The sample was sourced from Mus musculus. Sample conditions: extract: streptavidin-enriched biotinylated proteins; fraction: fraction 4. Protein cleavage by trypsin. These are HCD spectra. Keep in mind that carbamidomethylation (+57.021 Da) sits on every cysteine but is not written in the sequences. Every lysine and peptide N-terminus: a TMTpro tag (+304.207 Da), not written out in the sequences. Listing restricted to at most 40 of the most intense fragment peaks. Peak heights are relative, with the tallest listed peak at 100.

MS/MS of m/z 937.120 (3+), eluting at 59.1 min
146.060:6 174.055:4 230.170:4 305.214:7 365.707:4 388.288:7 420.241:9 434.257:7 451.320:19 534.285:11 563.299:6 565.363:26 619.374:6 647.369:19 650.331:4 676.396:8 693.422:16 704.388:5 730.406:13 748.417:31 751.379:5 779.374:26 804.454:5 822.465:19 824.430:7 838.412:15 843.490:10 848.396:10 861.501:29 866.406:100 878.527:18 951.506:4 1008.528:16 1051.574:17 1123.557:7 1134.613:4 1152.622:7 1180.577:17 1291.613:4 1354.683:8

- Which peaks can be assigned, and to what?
  y1: 451.320
y2: 565.363
y3: 693.422
y4: 822.465
y5: 951.506
y6: 1008.528
y7: 1123.557
y8: 1180.577
b1: 420.241
b2: 534.285
b3: 647.369
b4: 748.417
b5: 861.501
b6: 1051.574
b7: 1152.622
b9: 1354.683
y3-NH3: 676.396
y4-H2O: 804.454
y9-NH3: 1291.613
b4-H2O: 730.406
b5-H2O: 843.490
b7-H2O: 1134.613
a3: 619.374
whole tag: 305.214

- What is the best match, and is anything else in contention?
  DNLTLW(kyn)TSDM(ox)QGDGEEQNK, 90%

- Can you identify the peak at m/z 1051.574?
  The peak at m/z 1051.574 comes from b6, that is, the first 6 residues (DNLTLW), charge 1+.

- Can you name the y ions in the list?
  y1, y2, y3, y4, y5, y6, y7 and y8.